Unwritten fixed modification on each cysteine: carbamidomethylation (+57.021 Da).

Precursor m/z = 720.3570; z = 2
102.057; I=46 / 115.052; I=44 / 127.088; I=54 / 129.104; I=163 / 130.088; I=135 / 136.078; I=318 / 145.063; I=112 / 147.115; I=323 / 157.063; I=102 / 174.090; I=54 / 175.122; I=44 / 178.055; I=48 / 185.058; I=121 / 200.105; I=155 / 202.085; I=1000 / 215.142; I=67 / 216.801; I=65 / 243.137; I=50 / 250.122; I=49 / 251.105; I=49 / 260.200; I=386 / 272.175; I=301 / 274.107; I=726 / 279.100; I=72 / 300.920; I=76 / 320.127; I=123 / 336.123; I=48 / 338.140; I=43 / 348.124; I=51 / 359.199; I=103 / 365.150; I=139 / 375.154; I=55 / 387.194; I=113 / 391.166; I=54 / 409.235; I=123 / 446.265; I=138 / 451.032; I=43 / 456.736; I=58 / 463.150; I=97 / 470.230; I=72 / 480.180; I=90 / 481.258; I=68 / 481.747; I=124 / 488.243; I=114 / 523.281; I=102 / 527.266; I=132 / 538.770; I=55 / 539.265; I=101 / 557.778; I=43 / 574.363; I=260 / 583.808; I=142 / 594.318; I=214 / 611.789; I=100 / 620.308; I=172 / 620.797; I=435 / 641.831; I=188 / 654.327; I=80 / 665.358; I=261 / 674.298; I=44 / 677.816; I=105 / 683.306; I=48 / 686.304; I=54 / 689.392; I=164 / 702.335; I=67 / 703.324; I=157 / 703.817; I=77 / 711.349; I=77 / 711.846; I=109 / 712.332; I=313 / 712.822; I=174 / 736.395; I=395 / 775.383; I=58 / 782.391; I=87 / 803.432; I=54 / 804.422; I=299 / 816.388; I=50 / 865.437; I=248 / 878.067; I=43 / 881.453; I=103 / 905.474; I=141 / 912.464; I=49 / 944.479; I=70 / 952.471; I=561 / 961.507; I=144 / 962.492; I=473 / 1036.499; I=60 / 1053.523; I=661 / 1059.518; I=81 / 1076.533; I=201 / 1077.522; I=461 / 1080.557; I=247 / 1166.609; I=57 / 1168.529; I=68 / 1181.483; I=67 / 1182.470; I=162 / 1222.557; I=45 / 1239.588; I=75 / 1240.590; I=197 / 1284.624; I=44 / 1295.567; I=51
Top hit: SGEITSEAAANHPR (firm, 99%)
PTMs: none; Monoisotopic mass: 1438.6801 Da; Precursor error: +13.5 ppm; Cleavages seen: 12 of 13; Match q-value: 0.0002; Protein match: protein-serine/threonine phosphatase (RAK27_17170, A0AAW9JXT2); Position in protein: 146-159; Precursor neutral mass: 1438.699 Da; Order not shown by the fragments: S1-G2
What each peak is:
102.057 → imm. E
145.063 → b2
175.122 → y1
272.175 → y2
274.107 → b3
359.199 → a4
387.194 → b4
409.235 → y3
470.230 → b5-18
488.243 → b5
523.281 → y4
527.266 → y10^2
583.808 → y11^2
594.318 → y5
665.358 → y6
686.304 → b7-18
711.349 → precursor-18^2
711.846 → precursor-17^2
736.395 → y7
865.437 → y8
952.471 → y9
1036.499 → y10-17
1053.523 → y10
1166.609 → y11
1168.529 → b12
Likely also present: SNYDGTNDKGEIK [z=2] - y1 147.115, b2 202.085, y2 260.200, b3 365.150, y4 446.265, b4 480.180, y5 574.363, y6 689.392, y7 803.432, y9 961.507, y10 1076.533, b11 1181.483

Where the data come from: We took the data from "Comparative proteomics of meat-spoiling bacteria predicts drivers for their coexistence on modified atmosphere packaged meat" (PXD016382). Conditions of this sample: material: bacterial cells; medium: meat simulation medium; time: exponential growth phase. Peptides were produced with trypsin as the protease. Fragmentation: HCD; instrument: Q Exactive HF-X.